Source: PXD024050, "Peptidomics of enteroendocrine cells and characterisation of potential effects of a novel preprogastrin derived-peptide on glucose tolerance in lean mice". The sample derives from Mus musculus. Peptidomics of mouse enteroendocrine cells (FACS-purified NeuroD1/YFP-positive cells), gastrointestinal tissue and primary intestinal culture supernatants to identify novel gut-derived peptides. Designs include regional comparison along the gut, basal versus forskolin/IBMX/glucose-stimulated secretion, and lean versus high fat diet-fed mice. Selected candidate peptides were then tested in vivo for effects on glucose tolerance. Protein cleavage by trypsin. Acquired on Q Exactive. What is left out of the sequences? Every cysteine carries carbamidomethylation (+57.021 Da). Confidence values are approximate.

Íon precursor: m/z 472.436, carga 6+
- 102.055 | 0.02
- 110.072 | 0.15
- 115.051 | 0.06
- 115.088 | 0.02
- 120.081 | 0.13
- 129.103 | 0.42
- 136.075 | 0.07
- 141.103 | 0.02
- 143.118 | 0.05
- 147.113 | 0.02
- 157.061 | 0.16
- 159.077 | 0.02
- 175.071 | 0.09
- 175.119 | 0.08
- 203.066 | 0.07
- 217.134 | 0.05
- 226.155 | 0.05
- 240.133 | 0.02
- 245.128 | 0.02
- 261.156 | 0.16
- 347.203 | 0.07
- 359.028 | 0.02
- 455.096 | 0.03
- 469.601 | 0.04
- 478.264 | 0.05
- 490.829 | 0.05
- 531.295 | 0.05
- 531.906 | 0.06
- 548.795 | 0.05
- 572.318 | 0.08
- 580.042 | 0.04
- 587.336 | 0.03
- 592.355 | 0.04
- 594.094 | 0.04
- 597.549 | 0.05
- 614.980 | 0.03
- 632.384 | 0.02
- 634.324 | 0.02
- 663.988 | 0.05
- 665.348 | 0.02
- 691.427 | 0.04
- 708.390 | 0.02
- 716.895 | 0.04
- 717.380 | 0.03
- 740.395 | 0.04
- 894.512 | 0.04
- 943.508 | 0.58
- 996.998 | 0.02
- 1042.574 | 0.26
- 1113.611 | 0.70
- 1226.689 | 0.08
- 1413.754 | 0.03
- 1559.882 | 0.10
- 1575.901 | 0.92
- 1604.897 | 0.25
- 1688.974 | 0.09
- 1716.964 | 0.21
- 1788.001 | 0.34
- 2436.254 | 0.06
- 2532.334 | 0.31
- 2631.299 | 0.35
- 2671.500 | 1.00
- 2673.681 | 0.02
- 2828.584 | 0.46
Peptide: SAHQVARYRPRAPIIAVTRNPQTAR [high, 90%]
Theoretical neutral mass: 2828.5746 Da
Explained intensity: 45%
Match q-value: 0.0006
Protein: Pyruvate kinase PKM (Pkm, P52480)
Residues: 437-461
Taxon: Mus musculus
Stretches of unproven order: S1-A2, H3-I14, T18-N20, P21-Q22, T23-A24
Annotation:
mz,ion
110.072,Imm-H
136.075,Imm-Y
159.077,b2+
175.119,y1+
347.203,y3+
469.601,parent-NH3^6
548.795,y10-NH3++
572.318,y5+
894.512,b16++
943.508,y8+
1042.574,y9+
1113.611,y10+
1226.689,y11+
1688.974,a15+
1716.964,b15+
1788.001,b16+
2671.500,y23+